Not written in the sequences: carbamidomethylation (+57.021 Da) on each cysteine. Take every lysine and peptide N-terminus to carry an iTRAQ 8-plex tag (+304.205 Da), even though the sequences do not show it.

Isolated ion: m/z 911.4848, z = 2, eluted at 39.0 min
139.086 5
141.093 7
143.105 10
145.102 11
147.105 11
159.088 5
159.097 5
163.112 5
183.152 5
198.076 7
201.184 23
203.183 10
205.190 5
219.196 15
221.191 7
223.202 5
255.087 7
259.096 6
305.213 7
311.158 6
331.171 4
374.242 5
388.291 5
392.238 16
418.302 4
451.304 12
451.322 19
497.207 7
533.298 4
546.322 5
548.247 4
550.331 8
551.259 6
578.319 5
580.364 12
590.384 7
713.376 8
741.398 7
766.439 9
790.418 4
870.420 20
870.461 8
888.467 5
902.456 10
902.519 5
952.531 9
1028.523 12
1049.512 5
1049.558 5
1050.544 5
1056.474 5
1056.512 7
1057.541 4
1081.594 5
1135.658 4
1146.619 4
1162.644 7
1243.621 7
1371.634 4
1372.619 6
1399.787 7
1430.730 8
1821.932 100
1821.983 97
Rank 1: SWYEWWEK (confident)
Modified residues: only the fixed ones
Monoisotopic mass: 1820.9347 Da
Mass error: +11.1 ppm
Share of listed intensity explained: 23%
Cleavages seen: 7 of 7
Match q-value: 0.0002
Peak annotations:
139.086 5 unknown
141.093 7 unknown
143.105 10 unknown
145.102 11 unknown
147.105 11 unknown
159.088 5 unknown
159.097 5 unknown
163.112 5 unknown
183.152 5 unknown
198.076 7 unknown
201.184 23 unknown
203.183 10 unknown
205.190 5 unknown
219.196 15 unknown
221.191 7 unknown
223.202 5 unknown
255.087 7 unknown
259.096 6 unknown
305.213 7 cleaved tag
311.158 6 unknown
331.171 4 unknown
374.242 5 unknown
388.291 5 unknown
392.238 16 b1
418.302 4 unknown
451.304 12 unknown
451.322 19 y1
497.207 7 unknown
533.298 4 unknown
546.322 5 unknown
548.247 4 unknown
550.331 8 a2
551.259 6 unknown
578.319 5 b2
580.364 12 y2
590.384 7 unknown
713.376 8 unknown
741.398 7 b3
766.439 9 y3
790.418 4 unknown
870.420 20 b4
870.461 8 unknown
888.467 5 unknown
902.456 10 parent-H2O++
902.519 5 unknown
952.531 9 y4
1028.523 12 a5
1049.512 5 unknown
1049.558 5 unknown
1050.544 5 unknown
1056.474 5 unknown
1056.512 7 b5
1057.541 4 unknown
1081.594 5 unknown
1135.658 4 unknown
1146.619 4 unknown
1162.644 7 unknown
1243.621 7 unknown
1371.634 4 b7
1372.619 6 unknown
1399.787 7 unknown
1430.730 8 y7
1821.932 100 unknown
1821.983 97 unknown

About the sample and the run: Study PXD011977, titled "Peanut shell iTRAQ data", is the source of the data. Sample origin: Arachis hypogaea. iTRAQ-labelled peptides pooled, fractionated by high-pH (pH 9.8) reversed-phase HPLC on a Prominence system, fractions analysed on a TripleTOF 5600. Experimental condition: run type: fraction series; material: shell; extract: high-pH reversed-phase peptide fraction; itraq channels: mixed treatment conditions. Digestion protease: trypsin. Note that the instrument was TripleTOF 5600.